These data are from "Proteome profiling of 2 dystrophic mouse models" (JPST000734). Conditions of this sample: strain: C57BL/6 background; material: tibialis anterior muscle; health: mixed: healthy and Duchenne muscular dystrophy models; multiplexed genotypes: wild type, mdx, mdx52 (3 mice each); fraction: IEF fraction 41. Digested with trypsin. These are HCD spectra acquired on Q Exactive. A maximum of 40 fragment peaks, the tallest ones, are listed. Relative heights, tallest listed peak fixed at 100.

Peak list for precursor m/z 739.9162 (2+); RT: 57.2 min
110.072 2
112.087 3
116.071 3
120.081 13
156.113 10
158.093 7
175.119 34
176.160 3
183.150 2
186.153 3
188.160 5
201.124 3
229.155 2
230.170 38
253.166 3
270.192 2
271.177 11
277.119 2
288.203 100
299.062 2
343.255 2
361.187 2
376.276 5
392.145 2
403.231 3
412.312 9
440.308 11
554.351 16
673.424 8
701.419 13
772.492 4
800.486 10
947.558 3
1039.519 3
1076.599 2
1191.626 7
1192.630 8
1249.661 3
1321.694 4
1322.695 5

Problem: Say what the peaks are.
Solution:
- y(1) +R, 175.119
- y(2) +I, 288.203
- y(3) +D, 403.231
- y(8), 1039.519
- b(2) +[TMT6plex]-PI, 440.308
- b(3) +N, 554.351
- b(4) +F, 701.419
- b(5) +V, 800.486
- b(6) +F, 947.558
- b(7) +E, 1076.599
- b(8) +D, 1191.626
- y(1)-NH3, 158.093
- y(2)-H2O, 270.192
- y(2)-NH3, 271.177
- a(2), 412.312
- a(4), 673.424
- a(5), 772.492
- internal FE, 277.119
- internal NFV, 361.187
- internal FED, 392.145
- imm R-NH3, 112.087
- imm F, 120.081
- whole tag, 230.170
- b(8) 13C, 1192.630

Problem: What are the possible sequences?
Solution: [TMT6plex]-PINFVFEDIR
Confidence: very high, 99%

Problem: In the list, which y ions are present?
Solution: y1, y2, y3 and y8.

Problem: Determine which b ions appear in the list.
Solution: b2, b3, b4, b5, b6, b7 and b8.

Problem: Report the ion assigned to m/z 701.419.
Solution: That's b(4) at m/z 701.419, in other words the first 4 residues (PINF), charge 1+.